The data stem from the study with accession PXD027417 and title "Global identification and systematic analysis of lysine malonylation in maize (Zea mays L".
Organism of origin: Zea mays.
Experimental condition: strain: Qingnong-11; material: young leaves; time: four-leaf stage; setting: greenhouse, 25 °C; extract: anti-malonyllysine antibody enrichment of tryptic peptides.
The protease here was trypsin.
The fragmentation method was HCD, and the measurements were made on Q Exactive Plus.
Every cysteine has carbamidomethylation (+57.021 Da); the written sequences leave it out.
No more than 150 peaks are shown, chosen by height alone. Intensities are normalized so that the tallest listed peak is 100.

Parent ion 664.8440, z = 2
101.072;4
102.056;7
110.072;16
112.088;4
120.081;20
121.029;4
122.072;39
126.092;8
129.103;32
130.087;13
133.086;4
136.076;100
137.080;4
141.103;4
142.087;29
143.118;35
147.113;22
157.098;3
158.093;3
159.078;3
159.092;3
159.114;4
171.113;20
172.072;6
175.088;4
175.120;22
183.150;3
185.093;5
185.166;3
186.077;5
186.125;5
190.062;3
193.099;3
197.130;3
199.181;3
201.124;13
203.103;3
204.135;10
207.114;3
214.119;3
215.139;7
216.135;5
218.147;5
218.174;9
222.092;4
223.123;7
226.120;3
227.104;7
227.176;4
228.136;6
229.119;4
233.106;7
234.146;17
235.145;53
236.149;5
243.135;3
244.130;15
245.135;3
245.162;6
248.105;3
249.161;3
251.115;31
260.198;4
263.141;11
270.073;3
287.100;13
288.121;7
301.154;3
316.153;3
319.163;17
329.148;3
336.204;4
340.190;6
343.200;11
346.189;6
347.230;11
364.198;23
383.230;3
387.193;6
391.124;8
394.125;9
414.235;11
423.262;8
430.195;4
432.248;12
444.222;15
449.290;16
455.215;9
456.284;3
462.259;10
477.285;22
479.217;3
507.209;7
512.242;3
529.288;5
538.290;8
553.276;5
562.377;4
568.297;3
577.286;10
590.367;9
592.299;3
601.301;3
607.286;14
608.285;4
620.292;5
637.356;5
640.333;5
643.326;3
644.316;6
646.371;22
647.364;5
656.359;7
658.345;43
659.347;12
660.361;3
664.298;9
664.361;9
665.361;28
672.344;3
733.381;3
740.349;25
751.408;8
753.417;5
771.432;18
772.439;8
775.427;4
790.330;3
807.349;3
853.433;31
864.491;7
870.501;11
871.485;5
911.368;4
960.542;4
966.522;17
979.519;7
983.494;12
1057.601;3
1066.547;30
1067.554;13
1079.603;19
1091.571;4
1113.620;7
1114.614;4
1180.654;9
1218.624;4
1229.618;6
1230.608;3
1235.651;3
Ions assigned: {"136.076": "immonium Y", "235.145": "a2", "129.103": "y1-H2O", "1066.547": "y9", "147.113": "y1", "1067.554": "y9 13C", "130.087": "y1-NH3", "263.141": "b2", "423.262": "y3", "538.290": "y4", "751.408": "y6", "979.519": "y8", "864.491": "y7", "1229.618": "y10", "236.149": "a2 13C", "637.356": "y5", "137.080": "immonium Y 13C", "260.198": "y2", "430.195": "int(SDLN)", "479.217": "int(YSDL)", "329.148": "int(NVD)", "1230.608": "y10 13C", "316.153": "int(SDL)"}
Best candidate: VYSDLNVDYLK (confidence 50%) or VYSDLNVDYIK (confidence 50%)
Measured neutral mass: 1327.673 Da